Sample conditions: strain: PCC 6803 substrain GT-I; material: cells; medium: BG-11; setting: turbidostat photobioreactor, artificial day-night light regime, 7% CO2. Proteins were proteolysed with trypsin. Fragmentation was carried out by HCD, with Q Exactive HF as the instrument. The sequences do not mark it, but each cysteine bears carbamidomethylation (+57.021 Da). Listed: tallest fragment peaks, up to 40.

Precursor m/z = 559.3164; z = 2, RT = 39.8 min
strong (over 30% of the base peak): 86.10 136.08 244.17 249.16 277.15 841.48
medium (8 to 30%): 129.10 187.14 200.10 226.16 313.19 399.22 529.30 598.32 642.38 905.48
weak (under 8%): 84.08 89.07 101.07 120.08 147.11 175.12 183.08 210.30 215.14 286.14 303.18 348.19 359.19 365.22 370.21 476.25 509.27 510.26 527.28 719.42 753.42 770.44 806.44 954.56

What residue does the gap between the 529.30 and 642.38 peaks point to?
gap=113.08; residue=leucine or isoleucine (L/I); residue mass=113.08

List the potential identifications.
YLAQIGLDPK
ID confidence: 99%
Other candidates: none in contention

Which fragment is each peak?
* 84.08 = imm K-NH3
* 86.10 = imm L/I
* 101.07 = imm Q
* 129.10 = y1-H2O
* 136.08 = imm Y
* 147.11 = y1
* 200.10 = internal AQ
* 226.16 = y2-H2O
* 244.17 = y2
* 249.16 = a2
* 277.15 = b2
* 286.14 = internal GLD
* 313.19 = internal LAQ
* 348.19 = b3
* 359.19 = y3
* 370.21 = internal AQIG
* 399.22 = internal IGLD
* 476.25 = b4
* 529.30 = y5
* 642.38 = y6
* 753.42 = y7-NH3
* 770.44 = y7
* 841.48 = y8
* 954.56 = y9

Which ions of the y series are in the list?
y1, y2, y3, y5, y6, y7, y8 and y9.

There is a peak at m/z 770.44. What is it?
m/z 770.44 is y7: the last 7 residues (QIGLDPK), charge 1+.

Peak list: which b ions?
b2, b3 and b4.

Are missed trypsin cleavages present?
Missed sites: 0.